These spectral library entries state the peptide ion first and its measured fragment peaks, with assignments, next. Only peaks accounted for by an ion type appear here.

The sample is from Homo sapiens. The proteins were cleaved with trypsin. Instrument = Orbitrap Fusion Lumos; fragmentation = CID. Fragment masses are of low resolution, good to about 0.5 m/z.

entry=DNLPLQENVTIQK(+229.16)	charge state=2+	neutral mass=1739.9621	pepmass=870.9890
#mz, norm. int., annotation
376.3, 0.116, y1
504.4, 0.245, y2
617.5, 0.083, y3
664.4, 0.028, b6-17
681.4, 0.064, b6
700.0, 1.000, y10^2
718.5, 0.266, y4
756.5, 0.173, y11^2
793.5, 0.035, b7-17
810.5, 0.048, b7
817.6, 0.050, y5
862.2, 0.035, p-18^2
931.7, 0.147, y6
1006.5, 0.077, b9-17
1023.6, 0.136, b9
1060.7, 0.159, y7
1106.6, 0.059, b10-18
1124.6, 0.039, b10
1188.7, 0.078, y8
1219.7, 0.060, b11-18
1220.7, 0.073, b11-17
1237.7, 0.095, b11
1365.7, 0.112, b12
1398.8, 0.111, y10
Certainty: 99%